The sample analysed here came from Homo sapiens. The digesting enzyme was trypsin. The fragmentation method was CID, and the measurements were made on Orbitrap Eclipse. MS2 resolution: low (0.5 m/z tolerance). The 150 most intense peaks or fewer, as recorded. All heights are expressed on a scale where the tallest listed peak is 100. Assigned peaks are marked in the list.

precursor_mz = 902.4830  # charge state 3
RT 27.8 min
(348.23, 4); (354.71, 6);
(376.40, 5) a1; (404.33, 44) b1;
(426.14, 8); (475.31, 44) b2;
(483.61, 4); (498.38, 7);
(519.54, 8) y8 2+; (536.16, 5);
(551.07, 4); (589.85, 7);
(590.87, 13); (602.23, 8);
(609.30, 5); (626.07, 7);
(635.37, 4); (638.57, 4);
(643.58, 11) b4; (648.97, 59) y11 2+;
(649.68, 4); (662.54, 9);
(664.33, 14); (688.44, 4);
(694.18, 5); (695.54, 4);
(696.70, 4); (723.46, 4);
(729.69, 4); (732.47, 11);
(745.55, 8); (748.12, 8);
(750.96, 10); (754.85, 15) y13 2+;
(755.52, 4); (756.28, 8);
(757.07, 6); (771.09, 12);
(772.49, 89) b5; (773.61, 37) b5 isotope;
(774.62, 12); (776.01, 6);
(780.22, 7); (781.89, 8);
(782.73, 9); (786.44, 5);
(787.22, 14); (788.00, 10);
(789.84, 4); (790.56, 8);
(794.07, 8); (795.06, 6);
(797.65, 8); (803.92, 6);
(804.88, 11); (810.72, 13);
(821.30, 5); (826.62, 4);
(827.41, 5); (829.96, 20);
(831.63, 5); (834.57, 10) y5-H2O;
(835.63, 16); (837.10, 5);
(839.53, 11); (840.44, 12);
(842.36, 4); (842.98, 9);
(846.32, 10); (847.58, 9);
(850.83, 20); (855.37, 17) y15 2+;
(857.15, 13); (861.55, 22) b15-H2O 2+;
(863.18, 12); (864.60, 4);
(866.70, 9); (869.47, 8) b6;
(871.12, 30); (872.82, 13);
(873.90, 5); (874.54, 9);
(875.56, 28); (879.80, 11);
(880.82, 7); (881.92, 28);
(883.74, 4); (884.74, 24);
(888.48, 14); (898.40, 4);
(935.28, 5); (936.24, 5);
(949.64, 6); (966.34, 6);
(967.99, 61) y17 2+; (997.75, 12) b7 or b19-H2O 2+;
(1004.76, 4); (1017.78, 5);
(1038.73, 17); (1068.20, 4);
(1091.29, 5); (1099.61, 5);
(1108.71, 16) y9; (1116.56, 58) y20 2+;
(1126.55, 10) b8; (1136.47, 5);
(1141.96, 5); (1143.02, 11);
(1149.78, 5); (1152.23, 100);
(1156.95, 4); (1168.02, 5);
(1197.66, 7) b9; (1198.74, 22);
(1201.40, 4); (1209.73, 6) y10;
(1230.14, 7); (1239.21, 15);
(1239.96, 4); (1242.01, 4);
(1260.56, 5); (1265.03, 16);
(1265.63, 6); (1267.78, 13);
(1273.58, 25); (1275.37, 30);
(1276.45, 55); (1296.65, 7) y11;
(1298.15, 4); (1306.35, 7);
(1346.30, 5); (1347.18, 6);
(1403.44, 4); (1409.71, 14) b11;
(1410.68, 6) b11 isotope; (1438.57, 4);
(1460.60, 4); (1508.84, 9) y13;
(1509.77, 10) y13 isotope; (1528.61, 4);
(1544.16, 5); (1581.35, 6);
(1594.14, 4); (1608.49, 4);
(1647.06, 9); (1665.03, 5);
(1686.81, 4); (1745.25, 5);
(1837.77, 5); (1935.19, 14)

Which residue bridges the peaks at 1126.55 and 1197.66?
The step is 71.11; alanine (A) has residue mass 71.04 and matches it.

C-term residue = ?
R (arginine).

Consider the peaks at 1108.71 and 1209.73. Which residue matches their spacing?
The peaks are 101.02 apart, matching threonine (T) with residue mass 101.05.

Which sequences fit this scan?
1. [TMTpro]-VAPAEPQEAPDSTAAGGSASK[TMTpro]R - secure, 99%

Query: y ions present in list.
y8, y9, y10, y11, y13, y15, y17 and y20.

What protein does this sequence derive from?
Triokinase/FMN cyclase (TKFC, Q3LXA3), residues 352 to 373.